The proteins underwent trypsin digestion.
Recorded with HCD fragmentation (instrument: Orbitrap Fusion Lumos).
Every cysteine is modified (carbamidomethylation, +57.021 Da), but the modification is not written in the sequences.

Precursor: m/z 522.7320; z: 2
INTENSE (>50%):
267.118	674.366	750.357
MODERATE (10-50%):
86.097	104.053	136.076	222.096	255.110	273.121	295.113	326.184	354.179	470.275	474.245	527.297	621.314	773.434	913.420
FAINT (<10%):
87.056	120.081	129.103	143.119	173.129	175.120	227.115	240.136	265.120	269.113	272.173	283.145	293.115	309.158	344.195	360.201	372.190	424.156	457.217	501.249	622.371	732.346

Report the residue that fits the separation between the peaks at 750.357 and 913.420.
The residue mass of tyrosine (Y) is 163.063, which matches the gap of 163.063.

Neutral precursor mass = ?
Take the m/z, subtract 1.00728, multiply what remains by 2, and you get 1043.449 Da.

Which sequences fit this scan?
MYEFNGQR
Confidence in the match: very high

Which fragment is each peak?
175.120,y1
360.201,y3
474.245,y4
621.314,y5
750.357,y6
913.420,y7
457.217,y7^2
295.113,b2
424.156,b3
732.346,y6-18
267.118,a2
265.120,int. YE-28
293.115,int. YE
87.056,immonium N
104.053,immonium M
120.081,immonium F
136.076,immonium Y

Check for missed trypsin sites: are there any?
Missed cleavages: none.

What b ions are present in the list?
b2 and b3.